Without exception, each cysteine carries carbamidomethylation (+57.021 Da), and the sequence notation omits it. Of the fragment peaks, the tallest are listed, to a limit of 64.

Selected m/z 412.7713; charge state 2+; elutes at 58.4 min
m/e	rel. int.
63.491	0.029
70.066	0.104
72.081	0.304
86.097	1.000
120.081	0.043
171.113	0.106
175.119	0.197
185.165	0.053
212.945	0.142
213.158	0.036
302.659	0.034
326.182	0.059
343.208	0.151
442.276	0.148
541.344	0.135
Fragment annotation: 175.12 = y(1) | 343.21 = y(3) | 442.28 = y(4) | 541.34 = y(5) | 171.11 = b(2) | 326.18 = y(3)-NH3 | 185.17 = LV-CO internal | 213.16 = LV internal | 70.07 = imm P | 72.08 = imm V | 86.10 = imm L/I
Shortlist:
  LGLVVPAR: 0.99
PTMs: none; Formula: C38H69N11O9; Precursor mass error: +0.1 ppm; Explained intensity: 90%; Backbone bonds with an ion: 5 of 7; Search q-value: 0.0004; Observed mass: 823.528 Da; Residues whose order the peaks leave open: L1-G2, P6-A7

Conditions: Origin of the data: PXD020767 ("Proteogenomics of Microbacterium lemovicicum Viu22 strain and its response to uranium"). Sampled organism(s): Microbacterium sp. LEw-1055. Peptides were generated by digestion with trypsin. Measurements were performed with Q Exactive HF as the instrument.